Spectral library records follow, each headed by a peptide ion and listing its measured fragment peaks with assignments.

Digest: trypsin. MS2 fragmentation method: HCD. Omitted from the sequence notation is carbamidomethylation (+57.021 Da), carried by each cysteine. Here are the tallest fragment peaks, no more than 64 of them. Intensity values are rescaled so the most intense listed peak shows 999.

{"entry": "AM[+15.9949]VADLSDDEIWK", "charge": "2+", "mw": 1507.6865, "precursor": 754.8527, "mz": [129.10, 136.08, 138.05, 143.12, 147.11, 148.51, 155.08, 159.09, 175.12, 178.32, 178.32, 201.12, 202.05, 213.16, 219.08, 219.12, 247.11, 249.16, 254.15, 286.14, 290.15, 308.16, 318.15, 325.19, 333.19, 346.14, 389.18, 433.17, 446.28, 447.14, 486.20, 504.21, 547.33, 553.30, 560.22, 575.32, 617.30, 650.36, 652.41, 675.25, 690.34, 722.85, 728.27, 728.39, 746.28, 788.33, 805.37, 831.37, 833.46, 845.35, 859.37, 875.47, 892.40, 932.49, 958.43, 1005.49, 1019.53, 1060.55, 1120.51, 1131.59, 1173.54, 1191.55, 1272.61, 1290.62], "i": [36, 42, 577, 34, 62, 28, 100, 50, 54, 81, 44, 33, 337, 30, 999, 55, 34, 34, 46, 43, 57, 34, 492, 30, 291, 35, 94, 28, 89, 34, 31, 70, 44, 45, 63, 122, 27, 36, 39, 68, 105, 123, 29, 30, 96, 48, 116, 28, 37, 54, 87, 46, 480, 99, 36, 315, 32, 27, 592, 31, 34, 799, 37, 651], "ion": ["y(1)-18", "", "", "", "y(1)", "", "b(2)-64", "Imm-W", "", "", "", "internal LS", "", "", "b(2)", "internal M[+15.9949]V-28", "internal M[+15.9949]V", "", "b(3)-64", "internal VAD", "a(3)", "", "b(3)", "b(4)-64", "y(2)", "", "b(4)", "internal M[+15.9949]VAD", "y(3)", "internal SDDE", "b(5)-18", "b(5)", "", "b(6)-64", "", "y(4)", "b(6)", "", "", "", "y(5)", "p-64(2+)", "", "", "", "", "y(6)", "", "", "", "", "", "y(7)", "", "", "y(8)", "", "", "y(9)", "", "y(10)-18", "y(10)", "y(11)-18", "y(11)"]}
Assignment confidence: 99%

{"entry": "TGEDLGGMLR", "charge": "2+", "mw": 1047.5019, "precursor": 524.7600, "mz": [102.05, 104.05, 129.10, 130.07, 131.08, 133.04, 159.08, 159.09, 175.12, 187.09, 201.12, 202.12, 244.17, 256.09, 259.14, 274.10, 274.12, 276.17, 284.10, 288.12, 288.13, 302.10, 302.11, 372.22, 379.71, 381.22, 385.26, 389.25, 403.15, 432.19, 436.74, 442.17, 452.26, 460.18, 465.25, 476.27, 488.32, 515.77, 533.29, 543.22, 543.33, 545.34, 551.33, 561.23, 571.36, 589.37, 642.29, 642.39, 646.37, 682.37, 743.40, 753.41, 757.44, 758.42, 761.40, 775.45, 802.42, 840.44, 872.46, 890.47, 901.47, 929.48, 947.49, 969.48], "i": [23, 44, 37, 82, 135, 16, 280, 298, 106, 18, 20, 47, 38, 58, 40, 359, 82, 132, 28, 21, 20, 16, 57, 28, 36, 17, 20, 310, 29, 86, 26, 32, 26, 55, 17, 26, 478, 44, 151, 42, 62, 26, 37, 31, 26, 999, 26, 24, 64, 39, 19, 19, 31, 24, 89, 568, 23, 30, 20, 340, 47, 27, 212, 26], "ion": ["Imm-E", "Imm-M", "", "", "a(2)", "", "b(2)", "", "y(1)", "", "", "", "", "", "", "", "", "", "", "b(3)", "", "", "", "", "", "", "", "", "b(4)", "", "", "", "", "", "", "y(4)", "", "", "y(5)", "", "", "", "", "", "", "", "", "", "y(6)", "", "", "", "", "", "y(7)", "", "", "", "", "", "", "", "", ""]}
Assignment confidence: 99%

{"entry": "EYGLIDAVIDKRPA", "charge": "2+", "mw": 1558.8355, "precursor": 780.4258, "mz": [136.08, 143.12, 171.11, 178.32, 181.10, 186.09, 187.11, 201.09, 243.11, 256.17, 265.12, 272.12, 275.10, 293.11, 304.13, 332.12, 334.18, 339.20, 343.21, 350.13, 399.22, 417.21, 432.22, 435.22, 435.26, 445.21, 463.22, 471.30, 492.78, 502.23, 505.23, 545.30, 549.32, 558.29, 586.33, 605.86, 634.37, 673.32, 699.41, 701.35, 701.39, 715.90, 722.32, 744.36, 758.44, 762.37, 771.42, 798.48, 850.38, 869.52, 913.47, 977.47, 984.55, 1042.52, 1074.55, 1097.63, 1106.51, 1113.55, 1118.56, 1177.55, 1189.59, 1210.71, 1267.73, 1401.70], "i": [83, 64, 82, 131, 78, 55, 50, 86, 52, 54, 171, 126, 143, 54, 66, 91, 44, 47, 67, 315, 57, 180, 45, 159, 47, 159, 202, 521, 52, 44, 51, 85, 113, 66, 178, 45, 220, 50, 325, 60, 83, 74, 50, 45, 60, 44, 297, 258, 121, 410, 51, 45, 999, 52, 316, 653, 65, 69, 77, 62, 168, 57, 202, 53], "ion": ["Imm-Y", "internal GL-28", "internal GL", "", "", "", "y(2)", "", "", "", "a(2)", "", "b(2)-18", "b(2)", "", "b(3)-18", "internal YGL", "", "y(3)", "b(3)", "internal GLID", "", "", "a(4)", "y(8)(2+)", "b(4)-18", "b(4)", "y(4)", "y(9)(2+)", "", "", "", "y(10)(2+)", "b(5)-18", "y(5)", "y(11)(2+)", "y(12)(2+)", "b(6)-18", "y(6)", "", "", "y(13)(2+)", "", "b(7)-18", "", "b(7)", "p-18(2+)", "y(7)", "", "y(8)", "", "", "y(9)", "", "", "y(10)", "", "", "", "", "", "y(11)", "y(12)", ""]}
Assignment confidence: 99%

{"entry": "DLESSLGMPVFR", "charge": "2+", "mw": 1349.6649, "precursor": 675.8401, "mz": [120.08, 129.10, 133.04, 136.08, 147.11, 159.09, 175.12, 178.31, 178.32, 178.32, 183.11, 183.15, 189.12, 200.10, 201.12, 228.13, 229.12, 235.14, 263.14, 271.14, 272.17, 274.12, 296.11, 296.20, 322.19, 324.10, 353.18, 358.16, 363.69, 387.19, 410.20, 420.23, 423.17, 454.75, 467.22, 518.31, 595.28, 596.27, 598.32, 613.29, 644.40, 649.35, 706.37, 708.37, 709.35, 726.38, 745.44, 807.40, 819.45, 821.45, 822.44, 839.46, 844.51, 906.49, 908.48, 981.48, 993.52, 999.49, 1031.48, 1048.50, 1107.52, 1122.56, 1162.55, 1179.54], "i": [75, 107, 249, 999, 81, 75, 95, 78, 69, 59, 114, 65, 198, 78, 382, 66, 234, 172, 103, 64, 97, 82, 177, 59, 146, 179, 65, 92, 75, 79, 64, 111, 106, 144, 72, 259, 74, 236, 71, 289, 111, 79, 545, 160, 156, 549, 262, 161, 171, 119, 101, 304, 77, 202, 348, 104, 369, 296, 61, 167, 164, 132, 117, 101], "ion": ["Imm-F", "", "", "", "", "", "y(1)", "", "", "", "", "", "", "", "a(2)", "", "b(2)", "", "", "", "", "", "", "", "y(2)", "", "", "b(3)", "", "", "", "", "", "", "", "y(4)", "", "", "", "", "", "y(5)", "y(6)", "", "", "", "", "", "y(7)", "", "", "", "", "y(8)", "", "", "y(9)", "", "", "", "", "y(10)", "", ""]}
Assignment confidence: 99%

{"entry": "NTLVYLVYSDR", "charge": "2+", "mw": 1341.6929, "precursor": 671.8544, "mz": [129.10, 136.08, 143.08, 147.11, 157.10, 171.08, 175.12, 178.32, 178.32, 185.09, 185.16, 188.10, 198.09, 213.16, 215.14, 216.10, 229.12, 244.17, 256.17, 277.15, 283.18, 284.16, 285.16, 301.19, 311.17, 312.16, 329.18, 369.14, 376.22, 377.18, 385.21, 428.25, 448.78, 503.32, 523.21, 540.24, 593.84, 597.30, 618.35, 634.35, 639.31, 650.38, 663.37, 698.37, 698.87, 731.43, 752.39, 754.92, 755.42, 811.96, 823.44, 824.44, 842.46, 859.49, 875.49, 875.99, 897.45, 915.46, 954.57, 958.56, 1014.52, 1087.60, 1127.61, 1186.67], "i": [77, 34, 35, 32, 78, 43, 133, 41, 35, 22, 48, 130, 86, 52, 37, 252, 34, 38, 53, 25, 54, 23, 22, 95, 164, 25, 249, 24, 43, 56, 55, 87, 22, 23, 24, 188, 43, 33, 26, 35, 254, 54, 36, 28, 54, 49, 286, 54, 77, 48, 64, 93, 42, 67, 25, 51, 26, 999, 39, 84, 603, 91, 319, 24], "ion": ["", "Imm-Y", "", "", "", "", "y(1)", "", "", "", "internal LV-28", "a(2)", "b(2)-18", "internal LV", "internal TL", "b(2)", "", "", "", "internal YL", "", "", "", "a(3)", "b(3)-18", "b(3)-17", "b(3)", "", "internal LVY", "y(3)", "", "b(4)", "", "", "y(4)-17", "y(4)", "", "", "", "", "y(5)", "", "", "", "", "", "y(6)", "", "", "", "", "", "", "", "", "", "y(7)-18", "y(7)", "", "", "y(8)", "", "y(9)", ""]}
Assignment confidence: 99%